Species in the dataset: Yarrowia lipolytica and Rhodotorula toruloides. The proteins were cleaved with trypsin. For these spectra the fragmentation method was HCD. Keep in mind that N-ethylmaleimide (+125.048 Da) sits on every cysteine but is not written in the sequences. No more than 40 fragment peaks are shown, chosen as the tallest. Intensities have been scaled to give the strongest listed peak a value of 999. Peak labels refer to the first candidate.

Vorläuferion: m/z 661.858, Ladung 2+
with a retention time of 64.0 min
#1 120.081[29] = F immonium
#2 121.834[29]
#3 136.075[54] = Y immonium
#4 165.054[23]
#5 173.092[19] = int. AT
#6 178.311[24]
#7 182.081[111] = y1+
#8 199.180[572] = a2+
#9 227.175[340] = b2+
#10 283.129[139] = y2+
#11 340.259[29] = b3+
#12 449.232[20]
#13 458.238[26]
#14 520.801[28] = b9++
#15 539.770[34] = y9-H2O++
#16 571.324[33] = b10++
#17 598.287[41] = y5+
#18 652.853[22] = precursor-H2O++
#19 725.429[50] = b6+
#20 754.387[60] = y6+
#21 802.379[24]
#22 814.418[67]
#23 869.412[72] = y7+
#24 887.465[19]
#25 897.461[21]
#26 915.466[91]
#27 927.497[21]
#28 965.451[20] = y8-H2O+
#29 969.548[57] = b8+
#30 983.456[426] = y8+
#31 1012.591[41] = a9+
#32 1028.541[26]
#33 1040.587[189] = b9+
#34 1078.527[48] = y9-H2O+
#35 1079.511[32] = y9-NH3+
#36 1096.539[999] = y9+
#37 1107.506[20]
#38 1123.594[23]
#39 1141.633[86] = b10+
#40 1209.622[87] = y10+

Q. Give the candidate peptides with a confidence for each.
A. IIINDRPFATY
Estimated probability: 99%

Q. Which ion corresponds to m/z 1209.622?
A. The signal at m/z 1209.622 corresponds to y10+, namely the last 10 residues (IINDRPFATY), charge 1+.